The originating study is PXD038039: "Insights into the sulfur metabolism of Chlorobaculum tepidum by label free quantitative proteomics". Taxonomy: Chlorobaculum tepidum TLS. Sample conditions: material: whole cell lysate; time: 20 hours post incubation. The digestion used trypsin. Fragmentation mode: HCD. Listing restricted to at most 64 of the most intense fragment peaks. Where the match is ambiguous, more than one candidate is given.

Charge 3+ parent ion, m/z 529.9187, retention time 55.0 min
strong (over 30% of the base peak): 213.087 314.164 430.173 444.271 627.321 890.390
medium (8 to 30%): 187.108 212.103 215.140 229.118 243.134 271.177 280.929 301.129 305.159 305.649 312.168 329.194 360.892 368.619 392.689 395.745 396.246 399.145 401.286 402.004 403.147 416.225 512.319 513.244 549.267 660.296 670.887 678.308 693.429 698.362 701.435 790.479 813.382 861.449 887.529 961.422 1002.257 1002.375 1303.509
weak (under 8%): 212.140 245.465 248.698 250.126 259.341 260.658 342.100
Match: KFSADEPDAPNSPGR [high, 99%]
Precursor error: +1.1 ppm | Explained intensity: 46% | Bond coverage: 7 of 14 | From protein: Uncharacterized protein (CT1413, Q8KCK2) | Residues: 17-31 | Protein's organism: Chlorobaculum tepidum | Measured neutral mass: 1586.734 Da
Ions assigned: 329.194 (y3); 416.225 (y4); 627.321 (y6); 314.164 (y6++); 698.362 (y7); 813.382 (y8); 549.267 (b5); 678.308 (b6); 890.390 (b8); 961.422 (b9); 312.168 (y3-NH3); 513.244 (y5-NH3); 305.159 (y6-H2O++); 305.649 (y6-NH3++); 660.296 (b6-H2O); 212.103 (int. PN); 213.087 (int. PD); 403.147 (int. SADE)